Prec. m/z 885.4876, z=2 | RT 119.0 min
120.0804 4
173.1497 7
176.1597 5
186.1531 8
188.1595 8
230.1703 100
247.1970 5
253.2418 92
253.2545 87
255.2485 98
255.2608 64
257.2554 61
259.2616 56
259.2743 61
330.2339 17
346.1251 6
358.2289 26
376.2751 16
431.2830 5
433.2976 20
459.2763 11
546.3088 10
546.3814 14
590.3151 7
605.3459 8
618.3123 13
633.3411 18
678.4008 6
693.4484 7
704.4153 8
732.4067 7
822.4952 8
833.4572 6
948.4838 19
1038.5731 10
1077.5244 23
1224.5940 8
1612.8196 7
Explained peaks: 376.2751 -> y1 +K[TMT6plex], 433.2976 -> y2 +G, 546.3814 -> y3 +L, 693.4484 -> y4 +F, 822.4952 -> y5 +E, 1038.5731 -> y7 +TD, 358.2289 -> b1 +[TMT6plex]-Q, 459.2763 -> b2 +T, 546.3088 -> b3 +S, 633.3411 -> b4 +S, 732.4067 -> b5 +V, 833.4572 -> b6 +T, 948.4838 -> b7 +D, 1077.5244 -> b8 +E, 1224.5940 -> b9 +F, 330.2339 -> a1, 431.2830 -> a2, 605.3459 -> a4, 704.4153 -> a5, 346.1251 -> int TDE, 120.0804 -> imm(F), 230.1703 -> whole tag
Sequence: [TMT6plex]-QTSSVTDEFLGK[TMT6plex]
Confidence: very strong
Alternative assignments: none in contention
PTMs: a TMT 6/10/11-plex tag on the N-terminus and a TMT 6/10/11-plex tag on K12
Error: -0.4 ppm
Source protein: Mitochondrial import inner membrane translocase subunit TIM50 (MGAL_10B025236, A0A8B6BG61)
Taxon: Mytilus galloprovincialis
Order taken from the database: none

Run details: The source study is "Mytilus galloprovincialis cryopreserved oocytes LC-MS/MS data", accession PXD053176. Sample origin: Mytilus galloprovincialis. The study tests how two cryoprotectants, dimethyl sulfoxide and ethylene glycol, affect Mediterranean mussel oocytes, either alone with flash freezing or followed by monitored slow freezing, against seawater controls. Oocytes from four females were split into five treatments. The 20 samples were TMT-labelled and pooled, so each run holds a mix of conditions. Recorded for this sample: material: oocytes; multiplexed conditions: seawater control, DMSO 1.5 M, ethylene glycol 1.5 M, each cryoprotectant with flash freezing or monitored slow freezing; fraction: 4. The digest was prepared with trypsin. Data were collected on LTQ Orbitrap Elite.